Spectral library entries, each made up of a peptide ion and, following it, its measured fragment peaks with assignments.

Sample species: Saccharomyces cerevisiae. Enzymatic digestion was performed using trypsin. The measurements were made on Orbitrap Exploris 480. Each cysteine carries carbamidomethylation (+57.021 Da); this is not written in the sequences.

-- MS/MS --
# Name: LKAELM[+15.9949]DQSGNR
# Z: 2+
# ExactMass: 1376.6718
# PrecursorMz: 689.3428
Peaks
129.102:999
130.999:82
161.247:76
187.395:80
228.134:100
231.484:82
242.150:167
242.185:199 b2
260.197:146
282.192:88
334.452:84
349.209:187
407.944:89
430.194:182
442.267:102 b4
448.277:179
561.274:184 y5
600.804:201 y11-CH4SO++
625.344:202
632.802:230 y11++
657.341:141 parent-CH4SO++
676.293:164 y6
759.338:152 y7-CH4SO
823.341:201 y7
872.422:139 y8-CH4SO
936.418:182 y8
1001.465:201 y9-CH4SO
1065.460:215 y9
1072.500:532 b10-NH3
1136.506:582 y10
Posterior probability: 99%